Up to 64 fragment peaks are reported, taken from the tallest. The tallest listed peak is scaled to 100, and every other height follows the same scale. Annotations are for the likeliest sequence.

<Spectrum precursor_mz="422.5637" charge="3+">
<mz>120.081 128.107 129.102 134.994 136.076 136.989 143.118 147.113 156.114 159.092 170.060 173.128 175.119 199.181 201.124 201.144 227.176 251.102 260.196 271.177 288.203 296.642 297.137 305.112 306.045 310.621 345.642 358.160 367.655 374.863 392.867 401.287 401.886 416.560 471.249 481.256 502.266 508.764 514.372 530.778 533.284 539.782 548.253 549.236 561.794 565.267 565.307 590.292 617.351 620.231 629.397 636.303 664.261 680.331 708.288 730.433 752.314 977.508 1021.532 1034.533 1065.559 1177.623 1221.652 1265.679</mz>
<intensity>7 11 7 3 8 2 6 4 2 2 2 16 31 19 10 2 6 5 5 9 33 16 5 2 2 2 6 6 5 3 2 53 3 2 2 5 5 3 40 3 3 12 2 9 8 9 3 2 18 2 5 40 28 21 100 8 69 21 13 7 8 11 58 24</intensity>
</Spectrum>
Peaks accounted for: no assignments
What it could be: no confident match

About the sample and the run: In terms of species, the sample is from Verticillium dahliae JR2. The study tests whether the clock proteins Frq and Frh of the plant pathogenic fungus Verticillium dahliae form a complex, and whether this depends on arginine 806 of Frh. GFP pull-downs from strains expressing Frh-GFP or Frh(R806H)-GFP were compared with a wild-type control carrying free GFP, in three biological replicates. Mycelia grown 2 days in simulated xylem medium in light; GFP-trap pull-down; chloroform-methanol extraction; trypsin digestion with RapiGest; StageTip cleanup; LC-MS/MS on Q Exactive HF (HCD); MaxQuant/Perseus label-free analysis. Sample details: strain: JR2; material: mycelium; medium: simulated xylem medium; time: 2 days; extract: GFP pull-down eluate. Proteolytic enzyme: trypsin. Data acquired on Q Exactive HF. Fragment m/z values are singly charged equivalents where a charge could be assigned, and as recorded otherwise.